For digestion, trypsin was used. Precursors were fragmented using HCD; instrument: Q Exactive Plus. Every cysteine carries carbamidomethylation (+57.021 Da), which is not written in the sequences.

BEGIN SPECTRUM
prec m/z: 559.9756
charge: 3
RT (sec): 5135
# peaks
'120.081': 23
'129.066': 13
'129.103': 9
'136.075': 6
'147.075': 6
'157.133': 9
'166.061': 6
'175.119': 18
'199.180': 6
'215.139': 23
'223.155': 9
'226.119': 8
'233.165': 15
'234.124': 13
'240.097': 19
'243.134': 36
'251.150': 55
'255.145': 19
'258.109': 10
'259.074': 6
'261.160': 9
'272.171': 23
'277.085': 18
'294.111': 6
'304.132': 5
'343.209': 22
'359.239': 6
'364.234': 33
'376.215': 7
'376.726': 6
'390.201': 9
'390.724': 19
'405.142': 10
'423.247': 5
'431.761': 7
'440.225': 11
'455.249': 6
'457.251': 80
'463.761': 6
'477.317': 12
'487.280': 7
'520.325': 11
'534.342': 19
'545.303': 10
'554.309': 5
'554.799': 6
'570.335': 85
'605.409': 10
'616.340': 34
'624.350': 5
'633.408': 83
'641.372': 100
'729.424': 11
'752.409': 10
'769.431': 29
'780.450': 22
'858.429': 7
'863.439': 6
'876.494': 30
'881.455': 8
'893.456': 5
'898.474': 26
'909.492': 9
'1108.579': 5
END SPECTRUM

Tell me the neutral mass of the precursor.
1676.905 Da, where the mass equals 3 times (m/z − 1.00728).

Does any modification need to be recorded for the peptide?
Yes, the peptide carries oxidation on M7.

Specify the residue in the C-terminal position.
Residue: arginine (R).

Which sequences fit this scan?
LHILGVM[+15.9949]EQAINAPR (very strong)

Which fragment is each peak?
175.119: y1, 223.155: a2, 240.097: internal EQ-H2O, 251.150: b2, 255.145: y2-NH3, 258.109: internal EQ, 259.074: internal M[+15.9949]E-H2O, 272.171: y2, 277.085: internal M[+15.9949]E, 304.132: internal GVM[+15.9949], 343.209: y3, 364.234: b3, 390.724: b7++, 405.142: internal M[+15.9949]EQ, 440.225: y4-NH3, 455.249: b8++, 457.251: y4, 477.317: b4, 534.342: b5, 554.799: b10++, 570.335: y5, 605.409: a6, 624.350: y6-NH3, 633.408: b6, 641.372: y6, 752.409: b14++, 769.431: y7, 780.450: b7, 881.455: y8-NH3, 898.474: y8, 909.492: b8, 1108.579: b10

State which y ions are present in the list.
y1, y2, y3, y4, y5, y6, y7 and y8.

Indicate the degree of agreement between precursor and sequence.
The expected m/z is 559.9750, making the error +1.0 ppm.

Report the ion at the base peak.
The peak at m/z 641.372 comes from y6, that is, the last 6 residues (AINAPR), charge 1+.